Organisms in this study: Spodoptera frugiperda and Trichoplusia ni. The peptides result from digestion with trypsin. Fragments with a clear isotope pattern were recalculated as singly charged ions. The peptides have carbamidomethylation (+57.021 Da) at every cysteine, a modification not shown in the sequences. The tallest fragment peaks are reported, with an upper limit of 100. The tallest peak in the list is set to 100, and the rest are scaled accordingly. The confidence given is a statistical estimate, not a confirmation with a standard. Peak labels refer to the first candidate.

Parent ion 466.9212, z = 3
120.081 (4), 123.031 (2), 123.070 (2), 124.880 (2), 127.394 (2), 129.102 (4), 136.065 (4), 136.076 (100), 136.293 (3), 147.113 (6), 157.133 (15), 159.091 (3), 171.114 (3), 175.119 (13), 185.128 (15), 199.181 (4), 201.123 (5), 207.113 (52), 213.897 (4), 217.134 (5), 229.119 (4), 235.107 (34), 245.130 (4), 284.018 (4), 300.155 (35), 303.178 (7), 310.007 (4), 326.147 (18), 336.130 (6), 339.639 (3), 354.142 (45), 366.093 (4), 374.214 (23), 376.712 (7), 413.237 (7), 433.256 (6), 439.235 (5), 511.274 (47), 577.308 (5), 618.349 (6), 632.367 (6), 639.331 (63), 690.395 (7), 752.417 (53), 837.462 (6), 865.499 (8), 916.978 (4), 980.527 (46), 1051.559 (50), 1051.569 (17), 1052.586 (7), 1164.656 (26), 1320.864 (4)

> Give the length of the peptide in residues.
The peptide has 12 residues.

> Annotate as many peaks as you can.
175.119,y1
303.178,y2
374.214,y3
511.274,y4
639.331,y5
752.417,y6
376.712,y6^2
865.499,y7
433.256,y7^2
980.527,y8
1051.569,y9
1164.656,y10
618.349,y11^2
235.107,b2
207.113,a2
157.133,internal-AL-CO
185.128,internal-AL
201.123,internal-DL-CO
229.119,internal-DL
300.155,internal-LAD
413.237,internal-LADL
136.076,immonium Y

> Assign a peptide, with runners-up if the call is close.
YALADLLQHAQR 99%

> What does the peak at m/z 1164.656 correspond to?
That's y10 at m/z 1164.656, in other words the last 10 residues (LADLLQHAQR), charge 1+.

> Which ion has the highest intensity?
That peak, m/z 136.076, is immonium Y: the immonium ion of tyrosine.